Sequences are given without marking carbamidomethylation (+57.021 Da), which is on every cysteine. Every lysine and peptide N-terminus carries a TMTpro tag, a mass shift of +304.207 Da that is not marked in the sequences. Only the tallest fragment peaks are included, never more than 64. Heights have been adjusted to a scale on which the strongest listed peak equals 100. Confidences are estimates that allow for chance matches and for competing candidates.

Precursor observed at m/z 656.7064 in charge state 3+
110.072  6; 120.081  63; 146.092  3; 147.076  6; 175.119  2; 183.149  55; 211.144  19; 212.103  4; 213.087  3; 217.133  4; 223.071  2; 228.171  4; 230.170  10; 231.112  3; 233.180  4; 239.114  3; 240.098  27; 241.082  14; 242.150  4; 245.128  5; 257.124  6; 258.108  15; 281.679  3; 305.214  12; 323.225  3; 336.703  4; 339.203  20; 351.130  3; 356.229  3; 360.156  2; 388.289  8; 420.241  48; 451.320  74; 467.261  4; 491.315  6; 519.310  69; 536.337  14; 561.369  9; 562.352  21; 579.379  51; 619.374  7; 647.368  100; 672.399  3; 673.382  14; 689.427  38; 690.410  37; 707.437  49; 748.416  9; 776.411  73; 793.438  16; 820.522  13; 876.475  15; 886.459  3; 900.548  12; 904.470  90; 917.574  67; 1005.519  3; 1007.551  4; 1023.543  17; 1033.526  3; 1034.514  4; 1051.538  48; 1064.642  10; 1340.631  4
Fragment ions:
y(1) 451.320
y(2) 579.379
y(3) 707.437
y(4) 820.522
y(5) 917.574
y(6) 1064.642
b(1) 420.241
b(2) 519.310
b(3) 647.368
b(4) 776.411
b(5) 904.470
b(6) 1051.538
y(2)-18 561.369
y(2)-17 562.352
y(2)-17^2 281.679
y(3)-18 689.427
y(3)-17 690.410
y(5)-17 900.548
b(5)-18 886.459
b(6)-18 1033.526
b(6)-17 1034.514
a(2) 491.315
a(3) 619.374
a(4) 748.416
a(5) 876.475
a(6) 1023.543
int PI-28 183.149
int PI 211.144
int FP-28 217.133
int QE-18 240.098
int IQ 242.150
int FP 245.128
int QQ 257.124
int QE 258.108
int PIQ 339.203
int PIQQ 467.261
immonium F 120.081
whole tag 305.214
Proposed peptide: DVQEQFPIQQK 99%
Mods: only the fixed ones
Formula: C76[13C]14H144N18[15N]4O26
Calculated mass: 1967.0973 Da
Precursor mass error: +0.0 ppm
Cleavages seen: 10 of 10
Protein match: Leucine-rich PPR motif-containing protein, mitochondrial (LRPPRC, A0A9F2NB06)
Residues: 65-75
Observed mass: 1967.097 Da
Order not fixed by the main ion series: none

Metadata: Material from Python bivittatus was analysed. The enzyme used for digestion was trypsin. Instrument | Q Exactive HF-X. Peaks come from MaxQuant's processed lists, in which most multiply charged fragments are given as 1+.